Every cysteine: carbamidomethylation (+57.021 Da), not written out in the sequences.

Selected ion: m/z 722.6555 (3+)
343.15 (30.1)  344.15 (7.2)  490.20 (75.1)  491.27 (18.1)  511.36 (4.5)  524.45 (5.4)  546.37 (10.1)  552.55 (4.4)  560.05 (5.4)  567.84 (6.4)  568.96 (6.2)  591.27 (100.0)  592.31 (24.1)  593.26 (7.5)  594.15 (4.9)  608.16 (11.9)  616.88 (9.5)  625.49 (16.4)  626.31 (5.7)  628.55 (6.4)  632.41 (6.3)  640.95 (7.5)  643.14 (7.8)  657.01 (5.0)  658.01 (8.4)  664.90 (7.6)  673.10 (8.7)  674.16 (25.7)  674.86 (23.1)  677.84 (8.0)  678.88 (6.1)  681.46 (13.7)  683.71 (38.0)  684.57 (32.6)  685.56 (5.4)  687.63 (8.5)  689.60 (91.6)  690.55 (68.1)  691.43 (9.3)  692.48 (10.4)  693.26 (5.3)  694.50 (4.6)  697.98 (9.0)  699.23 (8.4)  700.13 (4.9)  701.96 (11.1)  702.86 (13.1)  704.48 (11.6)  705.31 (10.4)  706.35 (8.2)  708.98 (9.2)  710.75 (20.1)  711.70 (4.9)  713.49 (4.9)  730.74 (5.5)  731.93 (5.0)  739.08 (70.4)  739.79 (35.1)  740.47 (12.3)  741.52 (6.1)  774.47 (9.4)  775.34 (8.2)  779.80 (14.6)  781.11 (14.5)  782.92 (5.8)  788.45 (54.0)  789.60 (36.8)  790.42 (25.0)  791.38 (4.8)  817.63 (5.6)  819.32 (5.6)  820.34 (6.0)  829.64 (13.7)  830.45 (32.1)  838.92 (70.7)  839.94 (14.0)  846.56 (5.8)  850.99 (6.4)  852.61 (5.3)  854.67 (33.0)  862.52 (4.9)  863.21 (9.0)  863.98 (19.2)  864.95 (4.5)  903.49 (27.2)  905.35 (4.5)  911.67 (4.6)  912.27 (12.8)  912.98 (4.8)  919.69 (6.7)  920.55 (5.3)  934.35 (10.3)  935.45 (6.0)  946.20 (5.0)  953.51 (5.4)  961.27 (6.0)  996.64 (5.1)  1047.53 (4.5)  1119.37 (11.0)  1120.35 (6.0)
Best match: KGS(ph)IS(ph)DGSNILDEVTFPAR (low); KGS(ph)ISDGS(ph)NILDEVTFPAR (very low); KGSIS(ph)DGS(ph)NILDEVTFPAR (very low)
Protein match: Membrane protein MLC1 (Mlc1, Q8VHK5); Protein positions: 181-199; Precursor neutral mass: 2164.945 Da
Peak identities (best match):
  343.15 y3 +PAR
  490.20 y4 +F
  591.27 y5 +T
  819.32 y7 +EV
  934.35 y8 +D
  1047.53 y9 +L
  524.45 y9(2+)
  681.46 y12(2+) +SNI
  850.99 y15(2+) +S(ph)DG
  1119.37 b10
  616.88 b11(2+) +L
  674.16 b12(2+) +D
  739.08 b13(2+) +E
  788.45 b14(2+) +V
  838.92 b15(2+) +T
  511.36 b10-H3PO4(2+)
  567.84 b11-H3PO4(2+)
  625.49 b12-H3PO4(2+)
  739.79 b14-H3PO4(2+)
  903.49 b16-H2O(2+)
  912.27 b16(2+) or b17-H3PO4(2+)
  491.27 y4 iso1
  592.31 y5 iso1
  935.45 y8 iso1
  1120.35 b10 iso1

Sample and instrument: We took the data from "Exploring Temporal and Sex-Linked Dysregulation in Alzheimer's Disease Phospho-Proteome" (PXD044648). Sampled organism(s): Mus musculus. Sample conditions: material: hippocampus; time: 9 months of age; extract: TiO2-enriched phosphopeptides. Digestion was done with trypsin. The measurements used LTQ Orbitrap Elite as the mass spectrometer and CID for fragmentation. Fragment tolerance: 0.5 m/z.